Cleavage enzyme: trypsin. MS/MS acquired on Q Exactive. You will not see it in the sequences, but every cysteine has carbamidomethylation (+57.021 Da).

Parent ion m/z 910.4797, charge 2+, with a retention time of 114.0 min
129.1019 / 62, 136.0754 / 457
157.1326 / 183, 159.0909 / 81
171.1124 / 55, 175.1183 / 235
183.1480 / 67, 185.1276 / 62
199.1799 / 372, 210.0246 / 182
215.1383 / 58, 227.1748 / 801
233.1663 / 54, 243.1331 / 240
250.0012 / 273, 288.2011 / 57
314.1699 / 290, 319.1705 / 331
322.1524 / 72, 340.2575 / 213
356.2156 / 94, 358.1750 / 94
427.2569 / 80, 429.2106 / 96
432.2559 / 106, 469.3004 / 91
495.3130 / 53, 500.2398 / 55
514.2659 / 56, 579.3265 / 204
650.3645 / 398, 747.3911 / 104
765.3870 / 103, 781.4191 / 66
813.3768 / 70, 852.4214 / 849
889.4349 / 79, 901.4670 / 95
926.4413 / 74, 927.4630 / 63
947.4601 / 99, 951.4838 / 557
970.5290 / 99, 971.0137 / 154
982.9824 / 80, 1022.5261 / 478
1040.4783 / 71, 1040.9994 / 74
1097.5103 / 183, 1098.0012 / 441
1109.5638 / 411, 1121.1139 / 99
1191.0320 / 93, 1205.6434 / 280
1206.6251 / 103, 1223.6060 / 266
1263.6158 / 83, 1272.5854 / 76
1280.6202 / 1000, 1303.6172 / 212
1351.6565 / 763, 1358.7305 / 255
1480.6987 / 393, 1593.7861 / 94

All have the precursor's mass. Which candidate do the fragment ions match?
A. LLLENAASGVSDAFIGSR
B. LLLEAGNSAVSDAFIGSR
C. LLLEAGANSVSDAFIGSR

Pick B, LLLEAGNSAVSDAFIGSR. Number of matched b and y ions: 14 for A, 18 for B and 16 for C.

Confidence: very high, 99%
Ion assignments: int AV = 171.11, y1 = 175.12, a2 = 199.18, int LE-CO = 215.14, b2 = 227.17, int LE = 243.13, int LEA = 314.17, y3 = 319.17, b3 = 340.26, int LLE = 356.22, int LLEA = 427.26, y4 = 432.26, b4 = 469.30, y5 = 579.33, y6 = 650.36, y7 = 765.39, y8 = 852.42, prec-H2O++ = 901.47, y9 = 951.48, y10 = 1022.53, y11 = 1109.56, y12 = 1223.61, y13 = 1280.62, y14 = 1351.66, y15 = 1480.70, y16 = 1593.79